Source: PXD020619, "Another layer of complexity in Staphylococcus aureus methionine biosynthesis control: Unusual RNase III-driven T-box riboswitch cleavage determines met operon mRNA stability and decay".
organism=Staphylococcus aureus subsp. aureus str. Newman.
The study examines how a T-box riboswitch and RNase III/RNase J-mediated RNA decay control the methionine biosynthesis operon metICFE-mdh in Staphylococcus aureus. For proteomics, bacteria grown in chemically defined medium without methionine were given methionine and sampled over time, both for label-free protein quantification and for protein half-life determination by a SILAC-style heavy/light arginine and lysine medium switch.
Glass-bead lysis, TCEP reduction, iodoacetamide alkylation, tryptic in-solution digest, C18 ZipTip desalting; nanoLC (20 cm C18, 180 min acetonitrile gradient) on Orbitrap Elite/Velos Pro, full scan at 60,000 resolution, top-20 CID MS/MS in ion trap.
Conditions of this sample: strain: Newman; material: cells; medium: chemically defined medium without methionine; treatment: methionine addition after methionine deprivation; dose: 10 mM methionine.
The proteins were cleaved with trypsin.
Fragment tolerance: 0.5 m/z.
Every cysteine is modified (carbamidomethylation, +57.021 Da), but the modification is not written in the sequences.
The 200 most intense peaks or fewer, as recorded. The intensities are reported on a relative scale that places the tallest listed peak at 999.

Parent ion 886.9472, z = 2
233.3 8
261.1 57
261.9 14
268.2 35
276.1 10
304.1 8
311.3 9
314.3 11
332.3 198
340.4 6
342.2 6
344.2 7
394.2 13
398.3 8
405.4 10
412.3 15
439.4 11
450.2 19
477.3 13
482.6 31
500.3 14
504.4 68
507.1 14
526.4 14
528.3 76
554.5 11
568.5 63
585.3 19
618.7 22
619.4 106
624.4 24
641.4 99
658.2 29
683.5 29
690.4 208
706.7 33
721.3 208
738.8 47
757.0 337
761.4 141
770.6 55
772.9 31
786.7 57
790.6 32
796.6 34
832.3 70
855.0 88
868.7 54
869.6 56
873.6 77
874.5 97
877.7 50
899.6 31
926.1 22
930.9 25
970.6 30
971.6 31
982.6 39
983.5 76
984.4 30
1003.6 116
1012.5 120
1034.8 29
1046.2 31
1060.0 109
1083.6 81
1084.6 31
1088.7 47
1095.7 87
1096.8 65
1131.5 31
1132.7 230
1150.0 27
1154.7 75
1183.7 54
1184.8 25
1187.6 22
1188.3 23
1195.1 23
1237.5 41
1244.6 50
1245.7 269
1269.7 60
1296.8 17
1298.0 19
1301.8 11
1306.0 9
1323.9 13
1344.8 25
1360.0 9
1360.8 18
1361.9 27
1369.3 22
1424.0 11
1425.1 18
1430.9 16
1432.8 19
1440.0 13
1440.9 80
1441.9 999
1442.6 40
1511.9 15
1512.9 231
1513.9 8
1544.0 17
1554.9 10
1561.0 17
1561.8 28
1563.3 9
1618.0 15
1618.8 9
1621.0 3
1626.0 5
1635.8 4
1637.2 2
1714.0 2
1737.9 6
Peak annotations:
504.4,y4+
619.4,y5+ +D
690.4,y6+ +A
761.4,y7+ +A
874.5,y8+ +L
1003.6,y9+ +E
1132.7,y10+ +E
1245.7,y11+ +L
1344.8,y12+ +V
1441.9,y13+ +P
721.3,y13++
1512.9,y14+ +A
757.0,y14++
261.1,b2+ +M[+15.9949]I
332.3,b3+ +A
528.3,b5+ +PV
641.4,b6+ +L
770.6,b7+ +E
899.6,b8+ +E
1012.5,b9+ +L
1083.6,b10+ +A
1154.7,b11+ +A
1269.7,b12+ +D
1561.8,b14+ +YE
624.4,b6-NH3+
1084.6,b10+ isotope
1513.9,y14+ isotope
Best hit: M[+15.9949]IAPVLEELAADYEGK[+8.0142]
How sure: 99%
Mods: oxidation on M1 and a heavy SILAC label on K16
Calculated monoisotopic mass: 1771.8794 Da
Error: +0.3 ppm
Matched intensity: 62%
Bonds covered: 12 of 15
Measured neutral mass: 1771.880 Da
Residues the ladder does not order: M1-I2, Y13-E14, G15-K16